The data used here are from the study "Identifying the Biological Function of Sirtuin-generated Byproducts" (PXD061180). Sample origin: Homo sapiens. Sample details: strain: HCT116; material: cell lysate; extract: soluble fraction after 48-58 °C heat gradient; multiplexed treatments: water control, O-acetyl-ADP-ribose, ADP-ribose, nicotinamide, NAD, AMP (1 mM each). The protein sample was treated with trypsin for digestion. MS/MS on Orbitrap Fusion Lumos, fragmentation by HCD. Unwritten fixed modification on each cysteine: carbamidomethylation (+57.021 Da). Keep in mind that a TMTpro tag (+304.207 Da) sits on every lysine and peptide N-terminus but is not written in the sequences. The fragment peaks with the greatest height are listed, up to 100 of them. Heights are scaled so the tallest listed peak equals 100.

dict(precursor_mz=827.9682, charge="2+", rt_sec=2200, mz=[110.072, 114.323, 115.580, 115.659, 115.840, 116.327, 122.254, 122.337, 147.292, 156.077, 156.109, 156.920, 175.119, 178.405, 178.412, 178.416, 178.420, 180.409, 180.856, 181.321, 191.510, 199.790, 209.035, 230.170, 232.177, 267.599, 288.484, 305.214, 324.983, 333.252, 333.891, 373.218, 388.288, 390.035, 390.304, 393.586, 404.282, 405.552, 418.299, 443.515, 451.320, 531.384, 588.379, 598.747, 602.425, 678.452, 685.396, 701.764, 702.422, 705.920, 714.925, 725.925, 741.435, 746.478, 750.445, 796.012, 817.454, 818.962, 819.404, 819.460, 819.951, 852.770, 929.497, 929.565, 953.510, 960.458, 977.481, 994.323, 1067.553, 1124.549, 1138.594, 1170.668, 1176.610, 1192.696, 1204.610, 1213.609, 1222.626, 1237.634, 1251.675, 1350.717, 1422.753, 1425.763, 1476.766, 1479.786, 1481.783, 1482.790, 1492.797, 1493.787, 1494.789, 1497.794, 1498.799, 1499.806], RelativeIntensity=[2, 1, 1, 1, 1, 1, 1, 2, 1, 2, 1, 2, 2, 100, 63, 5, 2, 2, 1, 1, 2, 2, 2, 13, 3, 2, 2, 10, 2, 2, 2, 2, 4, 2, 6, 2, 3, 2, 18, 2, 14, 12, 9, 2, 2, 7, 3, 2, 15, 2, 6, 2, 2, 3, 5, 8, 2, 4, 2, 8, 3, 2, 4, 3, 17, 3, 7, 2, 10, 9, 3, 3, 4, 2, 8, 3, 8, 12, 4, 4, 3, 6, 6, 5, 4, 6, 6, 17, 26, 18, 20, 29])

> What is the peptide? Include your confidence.
LLFCDNHK 0.99

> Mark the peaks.
110.07  imm(H)
305.21  whole tag
390.30  a1
418.30  b1
451.32  y1
531.38  b2
588.38  y2
678.45  b3
685.40  y3-NH3
702.42  y3
817.45  y4
818.96  p-H2O++
819.46  p-NH3++
953.51  b5
960.46  y5-NH3
977.48  y5
1067.55  b6
1124.55  y6
1176.61  a7
1204.61  b7
1237.63  y7

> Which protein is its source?
Enhancer of mRNA-decapping protein 4 (EDC4, Q6P2E9), residues 351 to 358.

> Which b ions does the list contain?
b1, b2, b3, b5, b6 and b7.

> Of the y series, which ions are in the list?
y1, y2, y3, y4, y5, y6 and y7.

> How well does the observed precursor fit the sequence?
By calculation the m/z is 827.9652, which means an error of +3.7 ppm.